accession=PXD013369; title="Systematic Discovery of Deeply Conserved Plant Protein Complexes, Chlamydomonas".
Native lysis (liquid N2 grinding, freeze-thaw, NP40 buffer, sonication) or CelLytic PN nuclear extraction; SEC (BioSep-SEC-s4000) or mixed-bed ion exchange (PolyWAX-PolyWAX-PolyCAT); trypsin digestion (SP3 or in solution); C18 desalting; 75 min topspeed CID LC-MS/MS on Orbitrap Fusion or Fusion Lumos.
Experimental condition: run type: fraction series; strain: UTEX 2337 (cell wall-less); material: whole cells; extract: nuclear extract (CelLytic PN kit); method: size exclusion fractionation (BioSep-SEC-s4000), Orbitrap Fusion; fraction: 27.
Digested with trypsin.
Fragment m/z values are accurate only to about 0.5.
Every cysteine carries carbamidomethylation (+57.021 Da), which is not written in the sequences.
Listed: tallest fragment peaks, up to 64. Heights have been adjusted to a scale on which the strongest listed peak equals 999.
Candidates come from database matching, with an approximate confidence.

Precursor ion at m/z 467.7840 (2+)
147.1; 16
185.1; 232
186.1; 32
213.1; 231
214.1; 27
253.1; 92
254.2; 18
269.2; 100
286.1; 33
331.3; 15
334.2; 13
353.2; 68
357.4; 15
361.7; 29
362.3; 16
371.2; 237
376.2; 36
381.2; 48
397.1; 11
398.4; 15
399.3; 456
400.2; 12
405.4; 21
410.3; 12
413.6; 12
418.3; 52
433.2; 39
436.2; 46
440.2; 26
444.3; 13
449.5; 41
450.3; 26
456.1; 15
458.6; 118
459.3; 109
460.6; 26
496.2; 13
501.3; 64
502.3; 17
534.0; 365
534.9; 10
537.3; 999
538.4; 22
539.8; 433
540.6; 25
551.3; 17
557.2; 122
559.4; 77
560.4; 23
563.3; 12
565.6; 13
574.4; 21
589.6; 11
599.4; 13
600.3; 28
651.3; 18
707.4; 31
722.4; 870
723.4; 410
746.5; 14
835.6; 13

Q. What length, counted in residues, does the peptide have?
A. 8 amino acid residues.

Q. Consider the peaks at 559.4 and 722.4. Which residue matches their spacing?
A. A residue mass of 163.1, that of tyrosine (Y), matches the observed gap of 163.0.

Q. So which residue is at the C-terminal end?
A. Lysine [K].

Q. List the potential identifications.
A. VIYTTPLK (99%)

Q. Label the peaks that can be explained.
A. a2+ at 185.1, b2+ at 213.1, y6++ at 361.7, b3+ at 376.2, y7++ at 418.3, parent-H2O++ at 458.6, y5+ at 559.4, y6+ at 722.4, y6+ 13C at 723.4

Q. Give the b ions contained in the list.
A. b2 and b3.